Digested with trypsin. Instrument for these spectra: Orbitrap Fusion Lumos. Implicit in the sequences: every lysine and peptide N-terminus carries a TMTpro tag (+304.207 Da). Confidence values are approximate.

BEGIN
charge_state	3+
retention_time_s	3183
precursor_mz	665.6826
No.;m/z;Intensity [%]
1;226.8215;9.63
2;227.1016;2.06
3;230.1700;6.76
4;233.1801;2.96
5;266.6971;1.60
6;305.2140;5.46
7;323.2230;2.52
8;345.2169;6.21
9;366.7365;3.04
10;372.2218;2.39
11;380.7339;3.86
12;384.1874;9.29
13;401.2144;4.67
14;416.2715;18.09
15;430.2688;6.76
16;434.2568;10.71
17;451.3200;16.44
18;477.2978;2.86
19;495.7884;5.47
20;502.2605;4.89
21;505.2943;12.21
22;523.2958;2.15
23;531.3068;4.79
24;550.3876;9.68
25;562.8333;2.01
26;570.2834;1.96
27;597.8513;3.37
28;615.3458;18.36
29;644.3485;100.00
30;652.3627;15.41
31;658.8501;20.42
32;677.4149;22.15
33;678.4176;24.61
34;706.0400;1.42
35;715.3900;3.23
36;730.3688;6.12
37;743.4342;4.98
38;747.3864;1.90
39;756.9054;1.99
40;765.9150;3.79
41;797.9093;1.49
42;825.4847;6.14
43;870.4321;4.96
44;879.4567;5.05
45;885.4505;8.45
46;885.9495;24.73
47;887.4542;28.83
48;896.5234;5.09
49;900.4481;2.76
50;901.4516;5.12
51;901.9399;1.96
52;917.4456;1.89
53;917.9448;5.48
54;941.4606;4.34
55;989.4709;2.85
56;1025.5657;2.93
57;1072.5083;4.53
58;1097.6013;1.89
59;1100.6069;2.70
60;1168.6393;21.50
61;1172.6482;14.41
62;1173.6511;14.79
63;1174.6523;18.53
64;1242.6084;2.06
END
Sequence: RVEAVMAGM[+15.9949]DITPER
Estimated confidence: likely, 80%
Also possible: RVEAVM[+15.9949]AGMDITPER (unlikely, 5%)
Neutral mass: 1994.026 Da
Labelled peaks, assuming the first: tag ion at 305.2140; b3^2 at 345.2169; b4-NH3^2 at 372.2218; b4^2 at 380.7339; y3-NH3 at 384.1874; y3 at 401.2144; b5^2 at 430.2688; b6^2 at 495.7884; y4 at 502.2605; b7^2 at 531.3068; y5 at 615.3458; precursor-CH4SO^3 at 644.3485; y6 at 730.3688; b4-NH3 at 743.4342; b11^2 at 747.3864; b12^2 at 797.9093; y8-CH4SO at 870.4321; y9-CH4SO at 941.4606; y10-CH4SO at 1072.5083; b8-H2O at 1100.6069; y12-CH4SO at 1242.6084